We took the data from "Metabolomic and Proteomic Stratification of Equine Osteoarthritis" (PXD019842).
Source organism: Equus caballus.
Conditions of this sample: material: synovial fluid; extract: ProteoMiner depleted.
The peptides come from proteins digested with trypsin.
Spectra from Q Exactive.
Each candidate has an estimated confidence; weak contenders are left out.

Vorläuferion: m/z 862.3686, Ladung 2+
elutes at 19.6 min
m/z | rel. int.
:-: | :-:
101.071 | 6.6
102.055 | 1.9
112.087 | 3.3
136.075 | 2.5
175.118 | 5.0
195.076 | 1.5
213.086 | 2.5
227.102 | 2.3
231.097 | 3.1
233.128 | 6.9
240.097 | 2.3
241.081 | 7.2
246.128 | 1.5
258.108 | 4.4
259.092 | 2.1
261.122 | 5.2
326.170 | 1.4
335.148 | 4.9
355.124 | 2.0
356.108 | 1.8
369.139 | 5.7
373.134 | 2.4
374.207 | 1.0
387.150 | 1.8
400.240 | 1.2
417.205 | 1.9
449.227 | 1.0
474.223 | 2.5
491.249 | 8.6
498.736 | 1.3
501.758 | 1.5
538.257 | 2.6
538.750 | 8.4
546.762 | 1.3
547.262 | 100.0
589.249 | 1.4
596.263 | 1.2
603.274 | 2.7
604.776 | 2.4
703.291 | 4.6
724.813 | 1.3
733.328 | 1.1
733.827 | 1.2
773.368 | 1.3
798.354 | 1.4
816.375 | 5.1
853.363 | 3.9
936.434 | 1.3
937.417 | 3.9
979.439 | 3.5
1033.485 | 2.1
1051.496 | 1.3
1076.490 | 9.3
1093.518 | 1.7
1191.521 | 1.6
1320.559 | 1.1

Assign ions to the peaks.
y1 +R	175.12
y2 +C(+57.02)	335.15
y3 +R	491.25
y6²⁺ +LND	417.21
y7²⁺ +Y	498.74
y8 +P	1093.52
y8²⁺	547.26
y9²⁺ +D	604.78
y11²⁺ +QE	733.33
b2 +EE	259.09
b3 +Q	387.15
y3-NH3	474.22
y4-NH3	589.25
y5-NH3	703.29
y6-NH3	816.38
y7-NH3	979.44
y8-NH3	1076.49
y8-H2O²⁺	538.26
y8-NH3²⁺	538.75
y9-NH3	1191.52
y9-NH3²⁺	596.26
y10-NH3	1320.56
y11-NH3²⁺	724.81
b2-H2O	241.08
b3-H2O	369.14
a1	102.06
a2	231.10
precursor-H2O²⁺	853.36
DP internal	213.09
PY-CO internal	233.13
EQ-H2O internal	240.10
EQ internal	258.11
PY internal	261.12
QED-H2O internal	355.12
QED internal	373.13
PYL internal	374.21
PYLND internal	603.27
immonium Q	101.07
immonium R-NH3	112.09
immonium Y	136.08
y11²⁺ 13C	733.83

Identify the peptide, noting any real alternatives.
EEQEDPYLNDRC(+57.02)R (confidence 0.99)

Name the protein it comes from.
Fibulin-1 (FBLN1, A0A3Q2GXX5), residues 171 to 183.

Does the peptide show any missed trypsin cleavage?
1 found, after R11.

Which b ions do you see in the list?
b2 and b3.

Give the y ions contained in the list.
y1, y2, y3, y6, y7, y8, y9 and y11.